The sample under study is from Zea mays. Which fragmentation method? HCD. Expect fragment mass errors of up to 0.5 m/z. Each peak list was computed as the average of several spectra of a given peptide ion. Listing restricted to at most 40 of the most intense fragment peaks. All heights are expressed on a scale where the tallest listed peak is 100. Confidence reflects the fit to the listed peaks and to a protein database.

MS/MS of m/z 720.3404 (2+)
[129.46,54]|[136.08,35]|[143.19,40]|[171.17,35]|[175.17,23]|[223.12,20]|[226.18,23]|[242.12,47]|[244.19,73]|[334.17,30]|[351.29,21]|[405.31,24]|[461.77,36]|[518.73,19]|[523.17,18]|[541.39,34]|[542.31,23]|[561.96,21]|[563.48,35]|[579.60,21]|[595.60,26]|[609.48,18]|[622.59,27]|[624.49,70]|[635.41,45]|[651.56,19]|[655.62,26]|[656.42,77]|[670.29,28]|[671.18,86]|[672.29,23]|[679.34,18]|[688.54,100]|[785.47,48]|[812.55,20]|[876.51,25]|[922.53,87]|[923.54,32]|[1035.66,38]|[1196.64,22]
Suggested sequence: GLAYLHEDC(+57.02)HPK
Conf.: almost certain
Alternatives: none in contention
Modified residues: carbamidomethylation on C9
Formula: C63H94N18O19S
Explained intensity: 46%
Bond coverage: 7 of 11
Residues the ladder does not order: G1-L2, A3-Y4, C9-H10, P11-K12
Annotated peaks: 922.53: y7, 656.42: y5, 244.19: y2, 785.47: y6, 635.41: y10 2+, 143.19: a2, 1035.66: y8, 461.77: y7 2+, 136.08: immonium Y, 171.17: b2, 541.39: y4, 923.54: y7 iso1, 655.62: b6, 405.31: b4, 226.18: y2-H2O, 1196.64: b10